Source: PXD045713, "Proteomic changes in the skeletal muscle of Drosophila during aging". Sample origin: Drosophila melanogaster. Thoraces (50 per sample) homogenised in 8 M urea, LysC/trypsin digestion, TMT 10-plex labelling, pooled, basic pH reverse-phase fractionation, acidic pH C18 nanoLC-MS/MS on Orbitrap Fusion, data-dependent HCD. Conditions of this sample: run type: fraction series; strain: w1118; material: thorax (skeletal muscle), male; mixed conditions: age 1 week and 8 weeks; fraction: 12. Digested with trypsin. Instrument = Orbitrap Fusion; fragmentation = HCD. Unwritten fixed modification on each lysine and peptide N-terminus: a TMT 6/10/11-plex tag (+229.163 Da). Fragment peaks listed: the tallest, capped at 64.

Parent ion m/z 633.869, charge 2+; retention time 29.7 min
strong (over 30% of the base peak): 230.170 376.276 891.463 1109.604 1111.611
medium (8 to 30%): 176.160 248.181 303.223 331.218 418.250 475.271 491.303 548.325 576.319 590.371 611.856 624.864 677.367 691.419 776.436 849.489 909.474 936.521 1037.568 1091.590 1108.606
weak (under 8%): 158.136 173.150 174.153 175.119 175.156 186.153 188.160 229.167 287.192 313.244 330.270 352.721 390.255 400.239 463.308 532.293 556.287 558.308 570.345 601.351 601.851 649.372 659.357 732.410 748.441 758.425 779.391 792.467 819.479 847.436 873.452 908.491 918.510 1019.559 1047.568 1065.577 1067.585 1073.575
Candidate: TSGTTVDK (0.99)
Mods: only the fixed ones
Molecular formula: C48[13C]8H97N11[15N]2O19
Calculated monoisotopic mass: 1265.7233 Da
Explained intensity: 63%
Bonds covered: 7 of 7
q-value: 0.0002
Peak labels: 230.170 whole tag; 376.276 y1; 891.463 b7; 936.521 y7; 331.218 b1; 491.303 y2; 677.367 b5; 624.864 prec-H2O++; 576.319 b4; 776.436 b6; 303.223 a1; 691.419 y4; 849.489 y6; 418.250 b2; 590.371 y3; 475.271 b3; 548.325 a4; 792.467 y5; 649.372 a5; 748.441 a6; 659.357 b5-H2O; 390.255 a2; 758.425 b6-H2O; 873.452 b7-H2O; 918.510 y7-H2O; 558.308 b4-H2O; 400.239 b2-H2O